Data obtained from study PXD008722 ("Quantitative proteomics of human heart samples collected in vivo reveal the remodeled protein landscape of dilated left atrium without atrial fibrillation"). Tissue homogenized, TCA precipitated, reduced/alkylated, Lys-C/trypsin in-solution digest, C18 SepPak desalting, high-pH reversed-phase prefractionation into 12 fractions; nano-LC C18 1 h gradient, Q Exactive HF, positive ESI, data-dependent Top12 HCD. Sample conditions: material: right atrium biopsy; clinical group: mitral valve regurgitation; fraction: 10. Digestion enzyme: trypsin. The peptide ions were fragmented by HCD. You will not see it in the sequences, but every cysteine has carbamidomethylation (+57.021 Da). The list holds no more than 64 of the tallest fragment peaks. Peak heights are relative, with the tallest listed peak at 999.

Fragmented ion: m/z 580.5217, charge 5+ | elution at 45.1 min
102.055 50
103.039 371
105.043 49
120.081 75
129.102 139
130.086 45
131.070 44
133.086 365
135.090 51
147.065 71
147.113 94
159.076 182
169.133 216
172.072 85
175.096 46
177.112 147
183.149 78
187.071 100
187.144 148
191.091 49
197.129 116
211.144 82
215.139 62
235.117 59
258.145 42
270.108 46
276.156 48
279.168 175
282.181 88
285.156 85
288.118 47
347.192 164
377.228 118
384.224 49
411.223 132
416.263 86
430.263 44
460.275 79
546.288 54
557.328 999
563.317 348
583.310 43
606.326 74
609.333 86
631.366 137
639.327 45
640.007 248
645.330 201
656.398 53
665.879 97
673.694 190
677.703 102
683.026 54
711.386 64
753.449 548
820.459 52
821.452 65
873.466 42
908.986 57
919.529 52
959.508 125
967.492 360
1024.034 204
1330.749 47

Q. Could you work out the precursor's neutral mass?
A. Evaluating 5 × (m/z − 1.00728) gives 2897.572 Da.

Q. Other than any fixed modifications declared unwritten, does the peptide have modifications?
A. No modification to report.

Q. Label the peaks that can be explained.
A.
147.113: y(1) +K
276.156: y(2) +E
347.192: y(3) +A
460.275: y(4) +L
557.328: y(5) +P
279.168: y(5)++
656.398: y(6) +V
753.449: y(7) +P
377.228: y(7)++
172.072: b(2) +GN
285.156: b(3) +I
384.224: b(4) +V
430.263: b(8)++
609.333: b(11)++ +TQE
1330.749: b(12) +L
665.879: b(12)++
583.310: b(15)+++ +KEC
967.492: b(17)++ +EG
645.330: b(17)+++
1024.034: b(18)++ +I
683.026: b(18)+++
129.102: y(1)-H2O
130.086: y(1)-NH3
258.145: y(2)-H2O
631.366: b(6)-H2O
159.076: int(EG-CO)
169.133: int(VP-CO)
183.149: int(PL-CO)
187.071: int(EG)
187.144: int(LT-CO)
197.129: int(VP)
211.144: int(PL)
215.139: int(LT)
235.117: int(HP)
282.181: int(PLA)
411.223: int(PLAE)
102.055: imm E

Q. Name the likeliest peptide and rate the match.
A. GNIVKHPLTQELKECEGIVPVPLAEK, very high, 99%

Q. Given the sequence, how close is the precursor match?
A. theoretical_mz=580.5210; error=+1.3 ppm.

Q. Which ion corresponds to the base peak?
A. m/z 557.328 corresponds to y(5), i.e. the last 5 residues (PLAEK), charge 1+.